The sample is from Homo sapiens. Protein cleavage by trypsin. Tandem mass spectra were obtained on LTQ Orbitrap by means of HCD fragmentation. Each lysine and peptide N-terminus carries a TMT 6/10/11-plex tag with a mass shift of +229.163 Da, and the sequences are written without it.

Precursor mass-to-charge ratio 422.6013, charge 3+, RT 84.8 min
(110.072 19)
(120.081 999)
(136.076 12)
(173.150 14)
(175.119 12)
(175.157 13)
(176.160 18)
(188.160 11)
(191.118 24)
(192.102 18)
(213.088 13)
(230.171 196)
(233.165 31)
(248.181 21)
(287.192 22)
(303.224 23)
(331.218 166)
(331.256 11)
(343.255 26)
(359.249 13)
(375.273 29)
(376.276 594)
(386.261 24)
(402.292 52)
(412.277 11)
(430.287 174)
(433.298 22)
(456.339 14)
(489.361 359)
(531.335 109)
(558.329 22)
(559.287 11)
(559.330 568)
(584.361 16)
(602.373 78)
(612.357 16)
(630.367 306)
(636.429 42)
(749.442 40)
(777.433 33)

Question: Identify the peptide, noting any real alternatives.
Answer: TVEAFLK
Reliability: 99%
Lower-ranked matches: none close

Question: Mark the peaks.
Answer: imm(F) = 120.081, tag ion = 230.171, a_1 = 303.224, b_1 = 331.218, y_1-NH3 = 359.249, y_1 = 376.276, a_2 = 402.292, b_2-H2O = 412.277, b_2 = 430.287, y_2 = 489.361, a_3 = 531.335, b_3 = 559.330, a_4 = 602.373, b_4-H2O = 612.357, b_4 = 630.367, y_3 = 636.429, a_5 = 749.442, b_5 = 777.433

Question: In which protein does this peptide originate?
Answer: Voltage-dependent L-type calcium channel subunit alpha-1C (CACNA1C, Q13936), residues 171 to 177 (other genes whose proteins hold it: 1).

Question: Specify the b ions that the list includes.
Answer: b1, b2, b3, b4 and b5.

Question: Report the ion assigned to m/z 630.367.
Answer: m/z 630.367, ion b_4, the first 4 residues (TVEA), charge 1+.